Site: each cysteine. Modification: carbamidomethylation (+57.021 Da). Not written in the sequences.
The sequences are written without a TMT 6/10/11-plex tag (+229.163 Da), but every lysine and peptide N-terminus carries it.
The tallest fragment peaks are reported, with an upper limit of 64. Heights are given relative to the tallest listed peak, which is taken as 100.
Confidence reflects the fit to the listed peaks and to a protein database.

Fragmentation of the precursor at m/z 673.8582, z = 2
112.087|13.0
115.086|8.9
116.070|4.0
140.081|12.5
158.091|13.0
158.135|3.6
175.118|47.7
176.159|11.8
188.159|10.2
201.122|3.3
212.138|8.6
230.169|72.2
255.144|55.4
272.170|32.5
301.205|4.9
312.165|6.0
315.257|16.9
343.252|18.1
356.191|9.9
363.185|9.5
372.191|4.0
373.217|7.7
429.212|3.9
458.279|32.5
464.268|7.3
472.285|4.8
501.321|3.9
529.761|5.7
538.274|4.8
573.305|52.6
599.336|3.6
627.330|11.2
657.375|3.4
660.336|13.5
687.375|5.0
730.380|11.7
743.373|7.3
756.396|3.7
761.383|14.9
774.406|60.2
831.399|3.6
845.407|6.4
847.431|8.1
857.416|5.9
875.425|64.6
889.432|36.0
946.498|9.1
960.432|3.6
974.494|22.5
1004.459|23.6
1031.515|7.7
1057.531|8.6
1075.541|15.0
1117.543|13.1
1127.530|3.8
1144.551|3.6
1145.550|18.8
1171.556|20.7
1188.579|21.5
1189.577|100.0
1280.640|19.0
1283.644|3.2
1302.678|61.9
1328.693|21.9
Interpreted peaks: 175.12 = y1, 272.17 = y2, 373.22 = y3, 472.29 = y4, 687.38 = y6, 774.41 = y7, 889.43 = y8, 1004.46 = y9, 343.25 = b1, 458.28 = b2, 573.31 = b3, 660.34 = b4, 761.38 = b5, 875.43 = b6, 974.49 = b7, 1075.54 = b8, 158.09 = y1-NH3, 255.14 = y2-NH3, 356.19 = y3-NH3, 756.40 = y7-H2O, 743.37 = b5-H2O, 857.42 = b6-H2O, 1057.53 = b8-H2O, 315.26 = a1, 847.43 = a6, 946.50 = a7, 201.12 = int VT, 112.09 = imm R-NH3, 230.17 = whole tag
Proposed peptide: LDDSTNVTPR (prob. 99%)
Molecular formula: C53[13C]4H96N15[15N]O21; Monoisotopic mass: 1345.7040 Da; Precursor error: -1.6 ppm; Share of listed intensity explained: 60%; Bonds covered: 9 of 9; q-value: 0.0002; Protein: Integrin beta (NEMVEDRAFT_v1g123281, A7SM23); Position in protein: 61-70; Protein's organism: Nematostella vectensis; Order not shown by the fragments: none

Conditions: Source organism: Nematostella vectensis. Conditions of this sample: material: decellularized mesoglea (extracellular matrix). Protease: trypsin. MS instrument: Q Exactive.